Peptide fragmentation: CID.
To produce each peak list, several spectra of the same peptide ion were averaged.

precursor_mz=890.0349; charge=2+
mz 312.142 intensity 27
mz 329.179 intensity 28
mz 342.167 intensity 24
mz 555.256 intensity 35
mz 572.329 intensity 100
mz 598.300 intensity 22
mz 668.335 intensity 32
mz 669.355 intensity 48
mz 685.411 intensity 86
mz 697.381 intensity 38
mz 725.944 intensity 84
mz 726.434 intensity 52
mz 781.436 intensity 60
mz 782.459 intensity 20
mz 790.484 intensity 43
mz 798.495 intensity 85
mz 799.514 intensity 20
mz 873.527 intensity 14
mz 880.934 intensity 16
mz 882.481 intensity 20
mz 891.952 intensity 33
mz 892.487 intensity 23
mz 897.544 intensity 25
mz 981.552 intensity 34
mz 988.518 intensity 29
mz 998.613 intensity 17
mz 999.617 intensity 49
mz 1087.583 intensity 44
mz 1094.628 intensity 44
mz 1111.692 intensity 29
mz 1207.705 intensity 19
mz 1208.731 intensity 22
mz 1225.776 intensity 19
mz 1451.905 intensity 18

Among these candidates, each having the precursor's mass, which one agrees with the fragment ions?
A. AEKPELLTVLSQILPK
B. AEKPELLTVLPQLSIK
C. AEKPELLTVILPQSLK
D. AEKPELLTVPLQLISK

C.

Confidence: 99%
Peak identities: b3-NH3 at 312.142, b3 at 329.179, b5 at 555.256, y5 at 572.329, b6 at 668.335, y6 at 685.411, y13++ at 725.944, y13++ 13C at 726.434, b7 at 781.436, y7 at 798.495, b8 at 882.481, y8 at 897.544, b9 at 981.552, y9 at 998.613, b10 at 1094.628, y10 at 1111.692, b11 at 1207.705